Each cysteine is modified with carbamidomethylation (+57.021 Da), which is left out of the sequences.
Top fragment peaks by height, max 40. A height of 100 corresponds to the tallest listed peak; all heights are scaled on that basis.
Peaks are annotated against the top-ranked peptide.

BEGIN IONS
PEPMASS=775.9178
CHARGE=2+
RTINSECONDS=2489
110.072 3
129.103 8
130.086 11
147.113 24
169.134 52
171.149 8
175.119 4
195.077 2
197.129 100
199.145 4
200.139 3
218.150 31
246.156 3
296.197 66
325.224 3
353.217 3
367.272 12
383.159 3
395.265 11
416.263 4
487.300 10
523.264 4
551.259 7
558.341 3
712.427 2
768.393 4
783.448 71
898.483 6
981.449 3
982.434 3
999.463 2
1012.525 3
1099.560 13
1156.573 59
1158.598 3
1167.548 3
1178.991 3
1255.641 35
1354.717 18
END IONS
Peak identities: y1 175.12, y2 246.16, y4 416.26, y5 487.30, y6 558.34, y8 783.45, y9 898.48, y10 1012.53, y11 1099.56, y12 1156.57, y13 1255.64, y14 1354.72, b2 197.13, b3 296.20, b4 395.27, b8 768.39, a2 169.13, a4 367.27, int VV-CO 171.15, int VV 199.15
Matches:
1) PVVVGSNDPQAAGLAR (confidence 99%)
Monoisotopic mass: 1549.8213 Da
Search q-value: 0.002
Protein: Phosphoribosylglycinamide formyltransferase (purN, A1B8Z9)
Taxon: Paracoccus denitrificans
Stretches of unproven order: P1-V2, P9-Q10, G13-L14

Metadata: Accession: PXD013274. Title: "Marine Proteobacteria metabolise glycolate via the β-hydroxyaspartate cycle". Sample origin: Paracoccus denitrificans PD1222. Mid-exponential cells in minimal medium with succinate or glycolate; SDS lysis with heat and sonication, TCEP reduction, iodoacetamide alkylation, SP3 cleanup, trypsin digestion, C18 desalting; LC-MS/MS on Q Exactive. Digestion of the proteins employed trypsin. Instrument: Q Exactive.